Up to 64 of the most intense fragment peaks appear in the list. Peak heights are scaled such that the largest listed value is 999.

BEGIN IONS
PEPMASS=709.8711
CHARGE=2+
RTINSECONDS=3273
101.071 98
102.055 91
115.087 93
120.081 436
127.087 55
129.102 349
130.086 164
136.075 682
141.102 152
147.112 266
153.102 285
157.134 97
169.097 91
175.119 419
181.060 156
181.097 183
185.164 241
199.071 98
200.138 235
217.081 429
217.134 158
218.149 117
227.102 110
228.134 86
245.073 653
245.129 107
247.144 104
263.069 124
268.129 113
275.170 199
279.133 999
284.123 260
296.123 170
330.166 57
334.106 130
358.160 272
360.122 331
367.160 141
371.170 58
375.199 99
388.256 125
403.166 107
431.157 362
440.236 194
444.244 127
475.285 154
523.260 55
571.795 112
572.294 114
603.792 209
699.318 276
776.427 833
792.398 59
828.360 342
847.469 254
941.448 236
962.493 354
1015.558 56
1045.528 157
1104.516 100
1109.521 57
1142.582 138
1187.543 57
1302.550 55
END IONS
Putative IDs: {"IVPM[+15.9949]DAPGFSLGAK": 0.99}
Share of listed intensity explained: 42%; Backbone bonds with an ion: 10 of 13; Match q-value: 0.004; Protein: Short-chain specific acyl-CoA dehydrogenase, mitochondrial (ACD1, B5Y5R5); Precursor neutral mass: 1417.728 Da; Peptide ends: one end was not made by the enzyme; Residues the ladder does not order: I1-V2, P7-F9
Annotation:
Imm-F	120.08
y1-H2O+	129.10
y1-NH3+	130.09
y1+	147.11
a2+	185.16
y2-H2O+	200.14
y2+	218.15
y3+	275.17
internal DAP	284.12
internal M[+15.9949]DA	334.11
internal PM[+15.9949]D	360.12
y4+	388.26
internal PM[+15.9949]DA	431.16
y5+	475.29
y12-CH4SO++	571.80
y12-CH4SO++ iso1	572.29
y12++	603.79
y8+	776.43
y9+	847.47
y10+	962.49
y11-CH4SO+	1045.53
y11+	1109.52
y12-CH4SO+	1142.58

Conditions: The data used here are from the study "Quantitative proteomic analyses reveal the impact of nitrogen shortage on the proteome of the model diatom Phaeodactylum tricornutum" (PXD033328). Species sampled: Phaeodactylum tricornutum. Sample conditions: strain: Pt1 CCMP2561; material: cells; time: 7 days. The proteins underwent trypsin digestion. Spectra were acquired by HCD fragmentation; the instrument was Q Exactive HF.